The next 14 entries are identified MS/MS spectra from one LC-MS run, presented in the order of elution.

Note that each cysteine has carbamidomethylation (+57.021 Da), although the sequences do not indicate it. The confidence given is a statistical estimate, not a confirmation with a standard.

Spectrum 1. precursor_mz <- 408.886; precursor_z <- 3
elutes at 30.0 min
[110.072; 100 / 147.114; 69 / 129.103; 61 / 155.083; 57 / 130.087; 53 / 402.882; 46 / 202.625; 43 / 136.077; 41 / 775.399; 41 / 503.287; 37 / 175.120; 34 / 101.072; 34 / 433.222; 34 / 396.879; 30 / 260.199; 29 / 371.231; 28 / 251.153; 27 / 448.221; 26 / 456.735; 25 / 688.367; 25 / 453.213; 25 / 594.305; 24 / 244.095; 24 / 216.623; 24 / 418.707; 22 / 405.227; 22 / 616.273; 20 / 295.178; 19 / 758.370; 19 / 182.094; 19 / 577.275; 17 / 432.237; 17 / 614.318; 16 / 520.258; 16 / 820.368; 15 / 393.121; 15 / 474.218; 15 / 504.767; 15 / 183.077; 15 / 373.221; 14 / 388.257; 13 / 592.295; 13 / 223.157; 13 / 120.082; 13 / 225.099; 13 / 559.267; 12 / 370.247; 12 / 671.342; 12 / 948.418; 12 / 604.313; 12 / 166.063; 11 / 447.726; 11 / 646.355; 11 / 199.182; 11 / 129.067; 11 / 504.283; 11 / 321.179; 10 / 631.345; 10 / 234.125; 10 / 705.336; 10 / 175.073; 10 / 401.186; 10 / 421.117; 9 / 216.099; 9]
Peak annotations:
147.114 y1
260.199 y2
388.257 y3
503.287 y4
631.345 y5
688.367 y6
775.399 y7
456.735 y8++
594.305 b6
129.103 y1-H2O
130.087 y1-NH3
370.247 y3-H2O
371.231 y3-NH3
614.318 y5-NH3
671.342 y6-NH3
758.370 y7-NH3
447.726 y8-H2O++
448.221 y8-NH3++
504.767 y9-NH3++
182.094 b2-H2O
183.077 b2-NH3
295.178 b3-H2O
432.237 b4-H2O
433.222 b4-NH3
216.623 b4-H2O++
520.258 b5-NH3
577.275 b6-NH3
705.336 b7-NH3
820.368 b8-NH3
948.418 b9-NH3
101.072 a1
402.882 prec-H2O+++
216.099 internal QN(deam)-CO
223.157 internal LH-CO
225.099 internal HS
244.095 internal QN(deam)
251.153 internal LH
110.072 imm(H)
Peptide call: QALHSGQN(deam)QLK
Probability: 0.98
Theoretical neutral mass: 1223.6258 Da
Cleavages seen: 8 of 10
Order not shown by the fragments: Q1-L3

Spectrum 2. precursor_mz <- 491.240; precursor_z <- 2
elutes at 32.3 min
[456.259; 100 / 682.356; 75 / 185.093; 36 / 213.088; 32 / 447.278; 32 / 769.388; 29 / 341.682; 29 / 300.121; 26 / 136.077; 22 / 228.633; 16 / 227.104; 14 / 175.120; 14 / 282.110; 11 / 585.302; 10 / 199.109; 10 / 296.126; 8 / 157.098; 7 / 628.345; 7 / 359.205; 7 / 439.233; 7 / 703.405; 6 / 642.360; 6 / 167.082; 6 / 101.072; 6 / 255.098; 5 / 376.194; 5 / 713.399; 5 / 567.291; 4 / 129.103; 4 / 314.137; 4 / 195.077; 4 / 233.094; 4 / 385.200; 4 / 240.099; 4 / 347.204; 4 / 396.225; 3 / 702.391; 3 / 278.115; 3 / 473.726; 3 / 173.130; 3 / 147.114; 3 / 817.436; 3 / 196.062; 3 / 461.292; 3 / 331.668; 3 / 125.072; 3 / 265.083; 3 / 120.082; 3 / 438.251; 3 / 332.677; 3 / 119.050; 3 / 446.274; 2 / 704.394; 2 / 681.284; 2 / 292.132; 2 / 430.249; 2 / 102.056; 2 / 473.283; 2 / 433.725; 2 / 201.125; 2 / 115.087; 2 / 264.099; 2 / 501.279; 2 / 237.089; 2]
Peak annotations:
175.120 y1
359.205 y3
456.259 y4
228.633 y4++
585.302 y5
682.356 y6
341.682 y6++
769.388 y7
385.200 y7++
433.725 y8++
213.088 b2
300.121 b3
438.251 y4-H2O
439.233 y4-NH3
567.291 y5-H2O
332.677 y6-H2O++
376.194 y7-H2O++
195.077 b2-H2O
282.110 b3-H2O
185.093 a2
199.109 internal PE-CO
227.104 internal PE
296.126 internal SPE-H2O
314.137 internal SPE
102.056 imm(E)
Peptide call: DPSPEPPSR
Probability: 0.99
Theoretical neutral mass: 980.4563 Da
Cleavages seen: 7 of 8
Order not shown by the fragments: P7-S8

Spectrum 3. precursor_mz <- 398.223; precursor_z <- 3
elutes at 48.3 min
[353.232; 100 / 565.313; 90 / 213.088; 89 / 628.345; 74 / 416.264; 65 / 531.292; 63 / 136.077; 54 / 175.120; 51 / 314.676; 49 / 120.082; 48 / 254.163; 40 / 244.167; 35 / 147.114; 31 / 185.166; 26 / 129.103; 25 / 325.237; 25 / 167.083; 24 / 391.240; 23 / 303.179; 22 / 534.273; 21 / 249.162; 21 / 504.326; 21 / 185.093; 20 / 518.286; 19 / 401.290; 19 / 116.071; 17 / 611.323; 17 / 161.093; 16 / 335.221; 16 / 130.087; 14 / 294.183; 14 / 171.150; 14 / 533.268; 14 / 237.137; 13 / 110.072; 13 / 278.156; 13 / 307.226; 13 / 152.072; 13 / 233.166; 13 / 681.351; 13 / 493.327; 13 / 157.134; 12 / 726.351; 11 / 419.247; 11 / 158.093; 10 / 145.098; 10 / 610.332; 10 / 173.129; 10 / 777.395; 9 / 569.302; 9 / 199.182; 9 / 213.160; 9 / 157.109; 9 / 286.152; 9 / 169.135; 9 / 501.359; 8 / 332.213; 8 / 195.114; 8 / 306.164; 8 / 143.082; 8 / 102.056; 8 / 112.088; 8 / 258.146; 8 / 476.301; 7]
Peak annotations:
175.120 y1
303.179 y2
416.264 y3
531.292 y4
628.345 y5
314.676 y5++
254.163 b2
353.232 b3
565.313 b5
777.395 b7
157.109 y1-H2O
158.093 y1-NH3
286.152 y2-NH3
610.332 y5-H2O
611.323 y5-NH3
306.164 y5-NH3++
726.351 y6-NH3
237.137 b2-NH3
335.221 b3-H2O
325.237 a3
185.093 internal PD-CO
213.088 internal PD
294.183 internal PVP
112.088 imm(R-NH3)
Peptide call: RPVPDPDLQR
Probability: 0.99
Theoretical neutral mass: 1191.6360 Da
Cleavages seen: 7 of 9
Order not shown by the fragments: R1-P2, P4-D5

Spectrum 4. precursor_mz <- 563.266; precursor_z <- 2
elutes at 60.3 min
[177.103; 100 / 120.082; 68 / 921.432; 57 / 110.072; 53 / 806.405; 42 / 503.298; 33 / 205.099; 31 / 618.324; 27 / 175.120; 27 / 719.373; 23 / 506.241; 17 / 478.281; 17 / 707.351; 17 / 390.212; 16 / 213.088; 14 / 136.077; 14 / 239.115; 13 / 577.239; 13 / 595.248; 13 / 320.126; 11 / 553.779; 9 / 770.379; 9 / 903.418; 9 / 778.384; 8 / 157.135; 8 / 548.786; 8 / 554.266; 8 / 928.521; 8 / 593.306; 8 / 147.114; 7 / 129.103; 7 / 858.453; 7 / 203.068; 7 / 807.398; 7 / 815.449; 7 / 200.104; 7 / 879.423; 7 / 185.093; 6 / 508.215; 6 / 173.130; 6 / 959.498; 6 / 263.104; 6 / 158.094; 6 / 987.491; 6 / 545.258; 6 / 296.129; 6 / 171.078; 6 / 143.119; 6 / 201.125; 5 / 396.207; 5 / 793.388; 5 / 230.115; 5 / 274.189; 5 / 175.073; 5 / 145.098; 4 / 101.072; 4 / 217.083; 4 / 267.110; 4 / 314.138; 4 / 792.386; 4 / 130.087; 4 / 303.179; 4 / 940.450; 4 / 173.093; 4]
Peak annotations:
175.120 y1
303.179 y2
390.212 y3
503.298 y4
618.324 y5
719.373 y6
806.405 y7
921.432 y8
205.099 b2
320.126 b3
158.094 y1-NH3
903.418 y8-H2O
177.103 a2
554.266 prec-H2O++
173.130 internal LS-CO
175.073 internal DS-CO
201.125 internal LS
203.068 internal DS
217.083 internal TD
263.104 internal FD
101.072 imm(Q)
120.082 imm(F)
Peptide call: GFDSTDLSQR
Probability: 0.99
Theoretical neutral mass: 1124.5098 Da
Cleavages seen: 8 of 9
Order not shown by the fragments: G1-F2

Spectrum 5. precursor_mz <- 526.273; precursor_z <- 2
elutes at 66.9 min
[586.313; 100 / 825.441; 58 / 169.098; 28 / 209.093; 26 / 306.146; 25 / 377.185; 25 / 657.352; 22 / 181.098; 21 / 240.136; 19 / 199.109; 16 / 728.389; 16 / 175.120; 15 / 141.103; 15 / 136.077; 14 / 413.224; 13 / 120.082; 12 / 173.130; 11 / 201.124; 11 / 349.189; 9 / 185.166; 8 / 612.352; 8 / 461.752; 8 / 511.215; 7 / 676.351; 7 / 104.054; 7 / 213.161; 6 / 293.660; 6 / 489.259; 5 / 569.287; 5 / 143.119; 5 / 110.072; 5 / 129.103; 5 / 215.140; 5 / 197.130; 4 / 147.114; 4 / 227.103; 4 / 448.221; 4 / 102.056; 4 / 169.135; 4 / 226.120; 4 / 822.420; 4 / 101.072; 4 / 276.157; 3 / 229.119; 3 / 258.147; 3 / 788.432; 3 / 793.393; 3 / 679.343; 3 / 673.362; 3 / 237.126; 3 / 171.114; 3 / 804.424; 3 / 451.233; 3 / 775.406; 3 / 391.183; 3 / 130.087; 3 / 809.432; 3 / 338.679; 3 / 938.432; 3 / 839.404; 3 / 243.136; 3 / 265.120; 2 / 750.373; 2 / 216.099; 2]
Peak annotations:
175.120 y1
489.259 y4
586.313 y5
293.660 y5++
657.352 y6
728.389 y7
825.441 y8
413.224 y8++
461.752 y9++
227.103 b2
569.287 y5-NH3
209.093 b2-H2O
306.146 b3-H2O
377.185 b4-H2O
448.221 b5-H2O
102.056 a1
199.109 a2
141.103 internal PA-CO
169.098 internal PA
226.120 internal APG
240.136 internal PAA
Peptide call: EPPAAPGAWR
Probability: 0.99
Theoretical neutral mass: 1050.5247 Da
Cleavages seen: 7 of 9
Order not shown by the fragments: G7-W9

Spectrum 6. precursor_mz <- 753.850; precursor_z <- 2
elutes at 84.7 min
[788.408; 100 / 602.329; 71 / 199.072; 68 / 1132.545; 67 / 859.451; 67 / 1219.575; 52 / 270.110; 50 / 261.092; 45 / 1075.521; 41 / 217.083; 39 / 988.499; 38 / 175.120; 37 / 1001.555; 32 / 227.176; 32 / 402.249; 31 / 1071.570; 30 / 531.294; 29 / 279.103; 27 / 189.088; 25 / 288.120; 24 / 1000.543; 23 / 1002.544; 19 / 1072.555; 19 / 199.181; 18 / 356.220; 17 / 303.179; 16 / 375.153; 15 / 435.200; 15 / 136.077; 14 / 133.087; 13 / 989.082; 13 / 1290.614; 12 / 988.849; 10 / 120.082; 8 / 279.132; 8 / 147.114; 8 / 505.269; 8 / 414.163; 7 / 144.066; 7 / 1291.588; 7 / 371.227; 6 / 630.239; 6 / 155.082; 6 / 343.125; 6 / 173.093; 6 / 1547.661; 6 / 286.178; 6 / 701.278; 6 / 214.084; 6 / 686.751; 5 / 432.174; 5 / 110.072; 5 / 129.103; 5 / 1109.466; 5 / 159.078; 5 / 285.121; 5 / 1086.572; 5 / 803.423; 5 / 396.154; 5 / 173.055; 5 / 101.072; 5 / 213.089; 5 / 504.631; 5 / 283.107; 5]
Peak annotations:
175.120 y1
303.179 y2
402.249 y3
531.294 y4
602.329 y5
788.408 y6
859.451 y7
988.499 y8
1075.521 y9
1132.545 y10
1219.575 y11
1290.614 y12
217.083 b2
288.120 b3
375.153 b4
432.174 b5
199.072 b2-H2O
270.110 b3-H2O
414.163 b5-H2O
630.239 b7-H2O
701.278 b8-H2O
189.088 a2
155.082 internal TA-H2O
159.078 internal AS
173.093 internal TA
101.072 imm(Q)
Peptide call: DTASGSEAWAEVQR
Probability: 0.99
Theoretical neutral mass: 1505.6746 Da
Cleavages seen: 12 of 13
Order not shown by the fragments: D1-T2

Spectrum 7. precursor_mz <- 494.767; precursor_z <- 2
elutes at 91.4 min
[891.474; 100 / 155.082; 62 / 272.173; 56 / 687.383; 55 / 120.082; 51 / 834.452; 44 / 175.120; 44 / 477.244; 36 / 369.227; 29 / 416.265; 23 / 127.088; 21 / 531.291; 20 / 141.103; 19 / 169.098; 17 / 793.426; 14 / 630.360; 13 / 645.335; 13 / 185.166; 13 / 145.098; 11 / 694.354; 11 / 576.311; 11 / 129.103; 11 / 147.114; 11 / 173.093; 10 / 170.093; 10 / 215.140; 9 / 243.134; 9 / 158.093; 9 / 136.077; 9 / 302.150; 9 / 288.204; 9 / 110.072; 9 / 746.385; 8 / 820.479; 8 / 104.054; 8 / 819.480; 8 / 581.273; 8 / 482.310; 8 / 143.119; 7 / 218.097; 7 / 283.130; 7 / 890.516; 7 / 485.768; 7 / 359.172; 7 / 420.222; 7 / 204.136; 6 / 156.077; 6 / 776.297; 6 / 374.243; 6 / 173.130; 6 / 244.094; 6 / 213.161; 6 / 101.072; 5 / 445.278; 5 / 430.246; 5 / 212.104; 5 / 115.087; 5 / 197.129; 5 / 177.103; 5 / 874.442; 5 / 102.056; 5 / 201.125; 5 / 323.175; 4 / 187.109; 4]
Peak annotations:
175.120 y1
288.204 y2
416.265 y3
531.291 y4
630.360 y5
687.383 y6
834.452 y7
891.474 y8
155.082 b2
302.150 b3
359.172 b4
158.093 y1-NH3
874.442 y8-NH3
127.088 a2
244.094 internal DQ
101.072 imm(Q)
120.082 imm(F)
Peptide call: PGFGVDQLR
Probability: 0.99
Theoretical neutral mass: 987.5138 Da
Cleavages seen: 8 of 8
Order not shown by the fragments: none

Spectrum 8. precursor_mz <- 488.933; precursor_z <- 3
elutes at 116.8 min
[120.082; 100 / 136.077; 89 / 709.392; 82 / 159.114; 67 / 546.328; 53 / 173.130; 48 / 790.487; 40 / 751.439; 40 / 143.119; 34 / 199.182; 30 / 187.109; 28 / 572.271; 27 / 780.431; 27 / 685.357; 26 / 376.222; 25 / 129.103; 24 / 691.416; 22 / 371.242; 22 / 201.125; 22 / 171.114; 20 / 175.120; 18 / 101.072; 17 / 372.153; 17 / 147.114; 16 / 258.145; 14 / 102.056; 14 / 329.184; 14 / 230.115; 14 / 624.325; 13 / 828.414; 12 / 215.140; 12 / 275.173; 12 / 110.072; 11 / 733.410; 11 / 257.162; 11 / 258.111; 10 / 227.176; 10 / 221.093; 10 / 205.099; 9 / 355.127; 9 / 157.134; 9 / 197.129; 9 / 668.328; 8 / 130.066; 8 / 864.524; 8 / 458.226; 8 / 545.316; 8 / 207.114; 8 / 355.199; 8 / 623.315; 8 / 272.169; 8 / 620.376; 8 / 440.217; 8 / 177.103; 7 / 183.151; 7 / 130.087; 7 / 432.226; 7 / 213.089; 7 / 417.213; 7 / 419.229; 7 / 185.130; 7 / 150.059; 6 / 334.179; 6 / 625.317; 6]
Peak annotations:
147.114 y1
275.173 y2
376.222 y3
546.328 y5
709.392 y6
355.199 y6++
780.431 y7
201.125 b2
329.184 b3
458.226 b4
572.271 b5
685.357 b6
129.103 y1-H2O
130.087 y1-NH3
257.162 y2-H2O
258.145 y2-NH3
624.325 y11-NH3++
440.217 b4-H2O
668.328 b6-NH3
173.130 a2
143.119 internal GL-CO
157.134 internal IA-CO
171.114 internal GL
185.130 internal IA
197.129 internal LT-H2O
215.140 internal LT
221.093 internal YG
230.115 internal TQ
258.111 internal QE
334.179 internal YGL
372.153 internal QEN
101.072 imm(Q)
102.056 imm(E)
136.077 imm(Y)
Peptide call: SLQENIAYGLTQK
Probability: 0.99
Theoretical neutral mass: 1463.7620 Da
Cleavages seen: 10 of 12
Order not shown by the fragments: S1-L2, G9-L10

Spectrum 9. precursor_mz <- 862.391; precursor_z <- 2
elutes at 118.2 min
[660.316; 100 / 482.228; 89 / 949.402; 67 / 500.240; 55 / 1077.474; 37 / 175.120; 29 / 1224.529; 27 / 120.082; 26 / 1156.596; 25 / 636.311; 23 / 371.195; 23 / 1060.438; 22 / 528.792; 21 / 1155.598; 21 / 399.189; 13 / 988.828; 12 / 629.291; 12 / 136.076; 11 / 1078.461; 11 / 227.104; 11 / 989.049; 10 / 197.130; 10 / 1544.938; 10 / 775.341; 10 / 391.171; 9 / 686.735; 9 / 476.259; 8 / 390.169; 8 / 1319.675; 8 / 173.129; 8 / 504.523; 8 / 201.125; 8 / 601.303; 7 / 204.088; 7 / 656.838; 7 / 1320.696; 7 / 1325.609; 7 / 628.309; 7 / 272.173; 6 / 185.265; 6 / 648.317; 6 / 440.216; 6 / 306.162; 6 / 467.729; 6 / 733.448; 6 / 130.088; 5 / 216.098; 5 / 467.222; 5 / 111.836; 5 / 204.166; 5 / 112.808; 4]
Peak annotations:
175.120 y1
306.162 y2
660.316 y5
775.341 y6
949.402 y8
1077.474 y9
1224.529 y10
399.189 b4
500.240 b5
1060.438 y9-NH3
482.228 b5-H2O
629.291 b6-H2O
371.195 a4
173.129 internal SL-CO
201.125 internal SL
216.098 internal QS
227.104 internal PE
120.082 imm(F)
Peptide call: (pyro)-QSSLTFQSSDPEQMR
Probability: 0.99
Theoretical neutral mass: 1722.7519 Da
Cleavages seen: 8 of 14
Order not shown by the fragments: Q1-L4, P11-Q13

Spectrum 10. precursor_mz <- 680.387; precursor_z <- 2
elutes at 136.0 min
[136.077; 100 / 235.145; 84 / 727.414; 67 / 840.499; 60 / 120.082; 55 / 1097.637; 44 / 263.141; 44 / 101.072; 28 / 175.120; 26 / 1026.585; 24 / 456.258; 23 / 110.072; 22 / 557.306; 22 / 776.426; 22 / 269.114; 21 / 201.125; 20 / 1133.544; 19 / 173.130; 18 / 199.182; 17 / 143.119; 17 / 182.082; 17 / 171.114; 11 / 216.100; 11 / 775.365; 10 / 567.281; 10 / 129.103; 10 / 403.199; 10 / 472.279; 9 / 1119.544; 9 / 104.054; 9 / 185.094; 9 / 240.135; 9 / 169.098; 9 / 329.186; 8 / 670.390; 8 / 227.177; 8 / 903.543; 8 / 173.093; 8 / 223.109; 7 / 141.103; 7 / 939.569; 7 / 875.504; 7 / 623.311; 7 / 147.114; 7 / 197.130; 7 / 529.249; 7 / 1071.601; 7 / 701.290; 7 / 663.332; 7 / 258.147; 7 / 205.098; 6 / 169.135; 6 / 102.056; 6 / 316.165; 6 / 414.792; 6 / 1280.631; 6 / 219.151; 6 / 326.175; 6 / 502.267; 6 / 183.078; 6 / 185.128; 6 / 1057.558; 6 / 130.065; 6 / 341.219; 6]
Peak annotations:
175.120 y1
456.258 y4
557.306 y5
670.390 y6
727.414 y7
840.499 y8
939.569 y9
1097.637 y11
263.141 b2
316.165 b3-H2O
403.199 b4-H2O
502.267 b5-H2O
235.145 a2
143.119 internal VA-CO
171.114 internal VA
185.094 internal PS
240.135 internal VAS-H2O
258.147 internal VAS
136.077 imm(Y)
Peptide call: YVASVLGLTPSPR
Probability: 0.90
Theoretical neutral mass: 1358.7558 Da
Cleavages seen: 8 of 12
Order not shown by the fragments: Y1-V2, A3-S4, P10-P12

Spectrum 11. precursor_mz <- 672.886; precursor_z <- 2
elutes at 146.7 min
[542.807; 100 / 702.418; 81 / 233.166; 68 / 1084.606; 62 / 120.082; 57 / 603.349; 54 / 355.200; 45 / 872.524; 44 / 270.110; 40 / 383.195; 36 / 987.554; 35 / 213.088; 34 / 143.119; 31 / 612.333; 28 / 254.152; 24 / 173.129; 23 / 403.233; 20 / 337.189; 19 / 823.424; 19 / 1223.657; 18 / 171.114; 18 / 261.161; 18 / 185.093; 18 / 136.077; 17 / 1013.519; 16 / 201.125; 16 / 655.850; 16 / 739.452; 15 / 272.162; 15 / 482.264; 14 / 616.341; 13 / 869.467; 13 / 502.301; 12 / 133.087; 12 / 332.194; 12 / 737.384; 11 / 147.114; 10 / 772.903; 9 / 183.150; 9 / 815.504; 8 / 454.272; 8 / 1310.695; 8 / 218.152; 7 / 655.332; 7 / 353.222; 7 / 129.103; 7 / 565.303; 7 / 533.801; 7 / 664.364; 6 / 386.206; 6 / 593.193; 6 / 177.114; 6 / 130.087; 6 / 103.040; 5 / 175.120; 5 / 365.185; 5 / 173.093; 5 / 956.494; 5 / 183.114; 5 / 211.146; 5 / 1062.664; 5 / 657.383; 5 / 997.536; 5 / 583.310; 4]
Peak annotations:
147.114 y1
218.152 y2
332.194 y3
403.233 y4
502.301 y5
603.349 y6
702.418 y7
815.504 y8
872.524 y9
987.554 y10
1084.606 y11
542.807 y11++
616.341 y12++
261.161 b2
129.103 y1-H2O
130.087 y1-NH3
201.125 y2-NH3
386.206 y4-NH3
533.801 y11-H2O++
233.166 a2
664.364 prec-NH3++
143.119 internal GI-CO
171.114 internal GI
185.093 internal PD-CO
213.088 internal PD
254.152 internal TVA-H2O
270.110 internal PDG
272.162 internal TVA
383.195 internal PDGI
482.264 internal PDGIV
583.310 internal PDGIVT
120.082 imm(F)
Peptide call: LFPDGIVTVANAK
Probability: 0.99
Theoretical neutral mass: 1343.7449 Da
Cleavages seen: 12 of 12
Order not shown by the fragments: none

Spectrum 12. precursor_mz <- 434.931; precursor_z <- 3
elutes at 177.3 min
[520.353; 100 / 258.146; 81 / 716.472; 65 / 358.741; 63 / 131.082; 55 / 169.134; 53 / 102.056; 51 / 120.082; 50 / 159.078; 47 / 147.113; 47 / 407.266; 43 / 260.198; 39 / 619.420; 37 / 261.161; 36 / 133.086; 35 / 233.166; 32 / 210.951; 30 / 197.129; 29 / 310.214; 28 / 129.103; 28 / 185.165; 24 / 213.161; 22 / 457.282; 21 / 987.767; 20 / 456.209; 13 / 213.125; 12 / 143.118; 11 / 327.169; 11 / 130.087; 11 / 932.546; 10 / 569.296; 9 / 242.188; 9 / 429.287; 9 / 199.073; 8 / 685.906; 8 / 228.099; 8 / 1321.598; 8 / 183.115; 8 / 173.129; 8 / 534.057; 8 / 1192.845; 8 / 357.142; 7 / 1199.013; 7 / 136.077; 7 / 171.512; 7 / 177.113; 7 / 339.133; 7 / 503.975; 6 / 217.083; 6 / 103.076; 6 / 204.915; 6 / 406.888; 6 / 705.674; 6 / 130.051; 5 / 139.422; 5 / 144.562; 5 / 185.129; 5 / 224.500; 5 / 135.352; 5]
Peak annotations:
147.113 y1
260.198 y2
407.266 y3
520.353 y4
619.420 y5
310.214 y5++
716.472 y6
358.741 y6++
932.546 y8
159.078 b2
258.146 b3
129.103 y1-H2O
130.087 y1-NH3
242.188 y2-H2O
569.296 b6-H2O
131.082 a2
169.134 internal PV-CO
185.165 internal VL-CO
197.129 internal PV
199.073 internal SE-H2O
213.161 internal VL
217.083 internal SE
233.166 internal LF-CO
261.161 internal LF
457.282 internal PVLF
102.056 imm(E)
120.082 imm(F)
Peptide call: SAVLSEPVLFLK
Probability: 0.99
Theoretical neutral mass: 1301.7595 Da
Cleavages seen: 9 of 11
Order not shown by the fragments: S1-A2, S5-E6

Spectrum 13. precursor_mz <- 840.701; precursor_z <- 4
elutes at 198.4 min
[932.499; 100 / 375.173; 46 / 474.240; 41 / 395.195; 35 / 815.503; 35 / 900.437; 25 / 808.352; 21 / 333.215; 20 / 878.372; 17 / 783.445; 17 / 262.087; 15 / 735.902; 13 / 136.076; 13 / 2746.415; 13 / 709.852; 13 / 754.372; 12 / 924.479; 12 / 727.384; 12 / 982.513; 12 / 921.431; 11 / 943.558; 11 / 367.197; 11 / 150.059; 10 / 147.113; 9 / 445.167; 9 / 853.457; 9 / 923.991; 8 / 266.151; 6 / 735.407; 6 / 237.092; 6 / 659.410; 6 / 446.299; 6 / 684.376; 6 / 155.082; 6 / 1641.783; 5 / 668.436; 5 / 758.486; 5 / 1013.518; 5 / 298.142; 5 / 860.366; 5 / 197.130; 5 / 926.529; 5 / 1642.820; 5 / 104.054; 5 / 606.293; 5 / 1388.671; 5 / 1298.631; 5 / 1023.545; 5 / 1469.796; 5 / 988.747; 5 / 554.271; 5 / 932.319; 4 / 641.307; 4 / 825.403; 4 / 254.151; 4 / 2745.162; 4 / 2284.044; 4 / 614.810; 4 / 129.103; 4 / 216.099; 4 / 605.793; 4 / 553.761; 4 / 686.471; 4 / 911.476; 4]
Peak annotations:
147.113 y1
333.215 y3
446.299 y4
659.410 y6
758.486 y7
815.503 y8
943.558 y9
1469.796 y14
735.407 y14++
932.499 y18++
262.087 b2
375.173 b3
474.240 b4
684.376 b6
783.445 b7
1298.631 b12
129.103 y1-H2O
926.529 y9-NH3
923.991 y18-NH3++
554.271 b5-NH3
197.130 internal VP
216.099 internal NT
266.151 internal PPA
298.142 internal PAE
395.195 internal PPAE
445.167 internal NTND
606.293 internal PPAEPN
104.054 imm(M)
Peptide call: M(ox)NIVPIVNTNDAVVPPAEPNSDLQGVNVISVK
Probability: 0.90
Theoretical neutral mass: 3358.7443 Da
Cleavages seen: 15 of 31
Order not shown by the fragments: M1-N2, P5-I6, N8-A12, P15-E18, P19-L23, N27-V28, S30-V31

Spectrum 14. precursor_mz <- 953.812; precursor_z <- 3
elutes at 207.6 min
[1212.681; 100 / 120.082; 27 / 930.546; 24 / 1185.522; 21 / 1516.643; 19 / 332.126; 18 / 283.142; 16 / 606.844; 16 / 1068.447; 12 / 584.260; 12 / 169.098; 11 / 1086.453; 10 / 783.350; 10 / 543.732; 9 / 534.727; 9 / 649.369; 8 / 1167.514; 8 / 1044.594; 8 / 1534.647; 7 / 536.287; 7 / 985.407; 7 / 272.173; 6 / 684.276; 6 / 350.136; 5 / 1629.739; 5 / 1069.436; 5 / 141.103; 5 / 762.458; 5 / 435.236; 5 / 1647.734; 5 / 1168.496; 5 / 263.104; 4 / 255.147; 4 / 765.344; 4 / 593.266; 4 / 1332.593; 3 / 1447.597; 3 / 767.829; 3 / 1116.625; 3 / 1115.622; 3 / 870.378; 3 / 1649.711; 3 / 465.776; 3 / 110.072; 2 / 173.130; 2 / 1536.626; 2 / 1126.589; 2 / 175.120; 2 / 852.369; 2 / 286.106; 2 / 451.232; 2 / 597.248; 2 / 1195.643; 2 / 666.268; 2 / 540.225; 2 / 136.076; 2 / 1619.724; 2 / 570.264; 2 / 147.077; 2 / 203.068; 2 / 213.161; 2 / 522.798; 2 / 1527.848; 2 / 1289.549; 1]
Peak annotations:
175.120 y1
272.173 y2
435.236 y3
536.287 y4
649.369 y5
762.458 y6
930.546 y8
465.776 y8++
1044.594 y9
522.798 y9++
1115.622 y10
1212.681 y11
606.844 y11++
540.225 b4
597.248 b5
684.276 b6
783.350 b7
870.378 b8
985.407 b9
1086.453 b10
543.732 b10++
1185.522 b11
593.266 b11++
1332.593 b12
1534.647 b14
767.829 b14++
1647.734 b15
255.147 y2-NH3
1195.643 y11-NH3
666.268 b6-H2O
852.369 b8-H2O
1068.447 b10-H2O
1069.436 b10-NH3
534.727 b10-H2O++
1167.514 b11-H2O
1168.496 b11-NH3
584.260 b11-H2O++
1516.643 b14-H2O
1629.739 b15-H2O
141.103 internal PA-CO
169.098 internal PA
203.068 internal SD
263.104 internal FD
283.142 internal PAN
332.126 internal FDS-H2O
350.136 internal FDS
451.232 internal PANPA
110.072 imm(H)
120.082 imm(F)
136.076 imm(Y)
1116.625 y10 13C
Peptide call: (pyro)-QYQHGSVSDTVFDSIPANPALLTYPR
Probability: 0.99
Theoretical neutral mass: 2858.3875 Da
Cleavages seen: 20 of 25
Order not shown by the fragments: Q1-H4, D13-S14, P19-A20

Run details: Sample: Homo sapiens. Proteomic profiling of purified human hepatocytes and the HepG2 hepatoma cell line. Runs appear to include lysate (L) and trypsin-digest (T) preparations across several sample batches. Protease: trypsin. Spectra were acquired by HCD fragmentation.